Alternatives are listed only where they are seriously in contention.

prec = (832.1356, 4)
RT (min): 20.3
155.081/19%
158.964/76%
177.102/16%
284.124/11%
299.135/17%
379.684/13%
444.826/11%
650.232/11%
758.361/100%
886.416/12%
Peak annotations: 758.361 -> y7, 379.684 -> y7++, 886.416 -> y9 +GA, 177.102 -> a2, 155.081 -> internal GP, 299.135 -> internal P[Oxidation]GQ
Sequences that fit:
1. GFSGLDGAKGDAGPAGPKGEP[Oxidation]GSP[Oxidation]GENGAP[Oxidation]GQMGPR | very weak, 25%

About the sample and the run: The biological material was derived from Homo sapiens. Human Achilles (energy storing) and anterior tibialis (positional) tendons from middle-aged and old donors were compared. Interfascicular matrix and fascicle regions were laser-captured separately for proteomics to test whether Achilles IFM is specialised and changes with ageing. Laser capture microdissection of IFM or fascicle from 8 µm longitudinal sections, in-solution tryptic digestion, nanoLC (Ultimate 3000) on Q Exactive Orbitrap MS/MS. Conditions of this sample: material: Achilles tendon; extract: fascicle (laser capture). The peptides result from digestion with trypsin. Run on Q Exactive.